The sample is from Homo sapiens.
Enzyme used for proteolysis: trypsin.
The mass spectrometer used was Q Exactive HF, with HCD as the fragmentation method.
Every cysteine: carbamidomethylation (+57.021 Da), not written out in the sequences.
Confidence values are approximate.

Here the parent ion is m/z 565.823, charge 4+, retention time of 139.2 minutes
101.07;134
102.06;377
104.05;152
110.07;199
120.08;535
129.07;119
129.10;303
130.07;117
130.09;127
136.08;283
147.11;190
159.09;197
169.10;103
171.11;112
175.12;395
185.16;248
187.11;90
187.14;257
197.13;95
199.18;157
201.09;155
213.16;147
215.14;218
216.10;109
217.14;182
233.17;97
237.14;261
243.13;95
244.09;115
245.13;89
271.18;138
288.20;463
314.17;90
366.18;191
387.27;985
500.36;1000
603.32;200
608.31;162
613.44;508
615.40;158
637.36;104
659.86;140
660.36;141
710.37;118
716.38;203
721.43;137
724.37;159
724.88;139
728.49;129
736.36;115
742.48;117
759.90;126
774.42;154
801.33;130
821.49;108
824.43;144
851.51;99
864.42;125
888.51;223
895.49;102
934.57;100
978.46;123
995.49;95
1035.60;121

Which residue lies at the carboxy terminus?
Arginine (R)

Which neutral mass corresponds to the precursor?
2259.263 Da, calculated as (m/z − 1.00728) × 4.

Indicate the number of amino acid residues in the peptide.
Length: 19 residues.

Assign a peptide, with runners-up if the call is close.
VHELEQQNKVLEAELLVLR [almost certain, 99%]

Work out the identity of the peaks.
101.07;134 Imm-Q
102.06;377 Imm-E
104.05;152 ?
110.07;199 Imm-H
120.08;535 ?
129.07;119 ?
129.10;303 ?
130.07;117 ?
130.09;127 ?
136.08;283 ?
147.11;190 ?
159.09;197 ?
169.10;103 ?
171.11;112 ?
175.12;395 y1
185.16;248 int VL-28
187.11;90 ?
187.14;257 ?
197.13;95 ?
199.18;157 ?
201.09;155 int EA
213.16;147 int VL
215.14;218 int EL-28
216.10;109 ?
217.14;182 ?
233.17;97 ?
237.14;261 b2
243.13;95 int EL
244.09;115 ?
245.13;89 ?
271.18;138 y2-17
288.20;463 y2
314.17;90 int LEA
366.18;191 b3
387.27;985 y3
500.36;1000 y4
603.32;200 b10^2+
608.31;162 b5
613.44;508 y5
615.40;158 ?
637.36;104 ?
659.86;140 b11^2+
660.36;141 b11^2+ iso1
710.37;118 ?
716.38;203 ?
721.43;137 ?
724.37;159 ?
724.88;139 ?
728.49;129 ?
736.36;115 b6
742.48;117 y6
759.90;126 b13^2+
774.42;154 ?
801.33;130 ?
821.49;108 ?
824.43;144 b14^2+
851.51;99 ?
864.42;125 b7
888.51;223 ?
895.49;102 ?
934.57;100 ?
978.46;123 b8
995.49;95 ?
1035.60;121 ?

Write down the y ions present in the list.
y1, y2, y3, y4, y5 and y6.

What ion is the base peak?
The ion observed at m/z 500.36 is y4. It represents the last 4 residues (LVLR), charge 1+.

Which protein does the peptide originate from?
Neurofilament light polypeptide (NEFL, P07196), residues 108 to 126.

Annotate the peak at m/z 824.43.
m/z 824.43: b14^2+, the first 14 residues (VHELEQQNKVLEAE), charge 2+.